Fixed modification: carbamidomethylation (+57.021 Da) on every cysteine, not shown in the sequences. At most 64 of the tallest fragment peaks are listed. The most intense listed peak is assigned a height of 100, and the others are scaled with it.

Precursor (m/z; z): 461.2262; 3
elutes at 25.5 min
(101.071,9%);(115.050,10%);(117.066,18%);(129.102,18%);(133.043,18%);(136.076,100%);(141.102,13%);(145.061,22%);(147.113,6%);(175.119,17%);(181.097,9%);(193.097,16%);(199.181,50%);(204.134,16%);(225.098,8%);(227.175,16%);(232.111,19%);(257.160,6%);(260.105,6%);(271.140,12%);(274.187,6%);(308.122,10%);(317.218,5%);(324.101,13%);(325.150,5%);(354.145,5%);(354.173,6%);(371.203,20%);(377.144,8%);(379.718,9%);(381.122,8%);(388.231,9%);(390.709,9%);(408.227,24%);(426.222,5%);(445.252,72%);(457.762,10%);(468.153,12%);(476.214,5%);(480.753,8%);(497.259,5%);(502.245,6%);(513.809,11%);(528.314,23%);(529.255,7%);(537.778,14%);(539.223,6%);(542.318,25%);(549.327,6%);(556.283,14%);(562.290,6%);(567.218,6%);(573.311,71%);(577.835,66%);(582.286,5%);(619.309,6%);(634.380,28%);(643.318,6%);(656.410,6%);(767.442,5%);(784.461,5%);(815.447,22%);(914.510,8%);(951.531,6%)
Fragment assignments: {"y1": 175.119, "y2": 274.187, "y3": 388.231, "y4": 445.252, "y5": 573.311, "y6": 815.447, "y6++": 408.227, "y7": 914.510, "y7++": 457.762, "y8++": 537.778, "y9++": 619.309, "b2": 145.061, "b3": 308.122, "b4": 468.153, "b5": 567.218, "y2-NH3": 257.160, "y3-NH3": 371.203, "y5-NH3": 556.283, "a2": 117.066, "CV-CO internal": 232.111, "CV internal": 260.105, "GNV internal": 271.140, "YC internal": 324.101, "GYC internal": 381.122, "CVK(+114.04) internal": 502.245, "Imm-Q": 101.071, "Imm-C(cam)": 133.043, "Imm-Y": 136.076}
Possible peptides:
1. SGYCVK(+114.04)QGNVR - very strong
PTMs: a diglycine remnant of ubiquitin on K6; Chemical formula: C56H92N20O19S; Theoretical neutral mass: 1380.6568 Da; Intensity explained: 56%; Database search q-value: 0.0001; Protein: Pleckstrin homology domain-containing family A member 2 (Plekha2, Q9ERS5); Protein positions: 202-212; Residues the ladder does not order: S1-G2

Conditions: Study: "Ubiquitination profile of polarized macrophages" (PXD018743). The sample comes from Mus musculus. Sample conditions: material: macrophages; treatment: vehicle (PBS); extract: K-ε-GG ubiquitin remnant peptide enrichment. enzyme=trypsin. Which instrument and fragmentation? Q Exactive and HCD.